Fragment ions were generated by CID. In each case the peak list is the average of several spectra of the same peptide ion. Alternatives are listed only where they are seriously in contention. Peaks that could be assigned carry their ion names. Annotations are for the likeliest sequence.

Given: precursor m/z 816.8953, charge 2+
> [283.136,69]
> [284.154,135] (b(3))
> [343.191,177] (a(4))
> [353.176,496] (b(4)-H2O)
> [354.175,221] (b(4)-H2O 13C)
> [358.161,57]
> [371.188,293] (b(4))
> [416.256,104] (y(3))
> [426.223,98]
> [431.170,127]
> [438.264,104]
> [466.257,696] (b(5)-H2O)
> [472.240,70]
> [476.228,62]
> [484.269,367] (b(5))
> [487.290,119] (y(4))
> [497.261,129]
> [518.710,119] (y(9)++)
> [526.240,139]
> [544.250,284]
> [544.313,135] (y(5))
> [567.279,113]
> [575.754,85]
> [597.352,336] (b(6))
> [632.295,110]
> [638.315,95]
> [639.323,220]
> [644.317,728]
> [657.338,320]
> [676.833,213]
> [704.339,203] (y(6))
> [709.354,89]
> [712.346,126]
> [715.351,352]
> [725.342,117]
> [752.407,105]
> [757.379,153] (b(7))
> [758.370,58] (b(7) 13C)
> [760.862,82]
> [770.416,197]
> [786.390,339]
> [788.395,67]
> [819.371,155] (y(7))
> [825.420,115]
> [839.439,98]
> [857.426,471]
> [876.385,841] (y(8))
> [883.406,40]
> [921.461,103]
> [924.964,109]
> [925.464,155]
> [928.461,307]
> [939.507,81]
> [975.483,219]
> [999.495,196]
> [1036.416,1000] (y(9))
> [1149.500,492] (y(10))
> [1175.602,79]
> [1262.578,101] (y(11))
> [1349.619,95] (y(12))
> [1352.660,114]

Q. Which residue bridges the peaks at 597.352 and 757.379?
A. The spacing comes out at 160.027. That corresponds to cysteine (C) with carbamidomethylation, residue mass 160.031.

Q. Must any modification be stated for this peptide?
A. Yes, report acetylation on the N-terminus, carbamidomethylation on C7 and carbamidomethylation on C10.

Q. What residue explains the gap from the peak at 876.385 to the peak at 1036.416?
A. The difference is 160.031, which corresponds to cysteine (C) with carbamidomethylation, residue mass 160.031.

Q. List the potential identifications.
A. (ac)-AGLSLLC(cam)GDC(cam)GAQLR
Confidence: near certain
Other contenders: none in contention

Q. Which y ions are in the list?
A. y3, y4, y5, y6, y7, y8, y9, y10, y11 and y12.